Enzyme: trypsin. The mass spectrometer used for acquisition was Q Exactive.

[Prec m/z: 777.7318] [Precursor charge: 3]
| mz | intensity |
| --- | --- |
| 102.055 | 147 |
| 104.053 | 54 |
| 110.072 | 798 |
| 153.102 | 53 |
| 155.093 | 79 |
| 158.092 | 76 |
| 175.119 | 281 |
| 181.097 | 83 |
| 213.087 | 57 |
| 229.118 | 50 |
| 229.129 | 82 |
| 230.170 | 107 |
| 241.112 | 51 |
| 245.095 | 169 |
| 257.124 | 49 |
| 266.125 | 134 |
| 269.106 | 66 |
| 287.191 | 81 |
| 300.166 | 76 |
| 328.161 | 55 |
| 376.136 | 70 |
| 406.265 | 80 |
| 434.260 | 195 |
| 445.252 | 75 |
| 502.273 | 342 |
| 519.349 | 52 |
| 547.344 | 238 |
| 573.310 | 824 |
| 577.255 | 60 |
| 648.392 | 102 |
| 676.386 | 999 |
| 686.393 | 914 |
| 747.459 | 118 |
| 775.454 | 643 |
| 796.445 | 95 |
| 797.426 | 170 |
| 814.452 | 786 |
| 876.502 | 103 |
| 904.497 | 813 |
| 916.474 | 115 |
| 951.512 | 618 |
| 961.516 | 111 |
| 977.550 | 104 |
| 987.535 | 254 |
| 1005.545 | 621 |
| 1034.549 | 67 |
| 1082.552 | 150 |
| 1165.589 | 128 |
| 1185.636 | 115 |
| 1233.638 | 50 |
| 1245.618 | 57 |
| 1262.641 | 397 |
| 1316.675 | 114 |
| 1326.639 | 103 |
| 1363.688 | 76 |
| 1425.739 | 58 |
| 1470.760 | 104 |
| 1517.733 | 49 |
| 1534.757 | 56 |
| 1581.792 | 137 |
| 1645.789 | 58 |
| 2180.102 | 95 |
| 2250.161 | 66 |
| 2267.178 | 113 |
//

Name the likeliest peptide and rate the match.
[TMT6plex]-GFLEVETPM[Oxidation]MHQIAGGAAAR (prob. 0.90); [TMT6plex]-GFLEVETPMM[Oxidation]HQIAGGAAAR (prob. 0.05)

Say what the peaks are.
102.06 imm(E), 104.05 imm(M), 110.07 imm(H), 158.09 y1-NH3, 175.12 y1, 229.12 int. EV, 229.13 y2-NH3, 230.17 tag ion, 241.11 int. MH-CO, 245.10 int. PM[Oxidation], 257.12 int. AGGA, 266.13 int. HQ, 269.11 int. MH, 287.19 b1, 300.17 y3-NH3, 376.14 int. PM[Oxidation]M, 406.27 a2, 434.26 b2, 445.25 y5, 502.27 y6, 519.35 a3, 547.34 b3, 573.31 y7, 648.39 a4, 676.39 b4, 686.39 y8, 747.46 a5, 775.45 b5, 797.43 y9-NH3, 814.45 y9, 876.50 a6, 904.50 b6, 951.51 y10, 977.55 a7, 987.54 b7-H2O, 1005.55 b7, 1082.55 y11, 1165.59 y12-CH4SO, 1185.64 b9-CH4SO, 1262.64 y13-CH4SO, 1316.68 b10-CH4SO, 1326.64 y13, 1363.69 y14-CH4SO, 1517.73 b11, 1581.79 b12-CH4SO, 1645.79 b12

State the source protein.
Lysine--tRNA ligase (lysS, Q53638), residues 194 to 213; number of other genes with the same peptide: 2.

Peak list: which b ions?
b1, b2, b3, b4, b5, b6, b7, b11 and b12.

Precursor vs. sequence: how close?
The theoretical m/z is 777.7311, which gives an error of +0.9 ppm.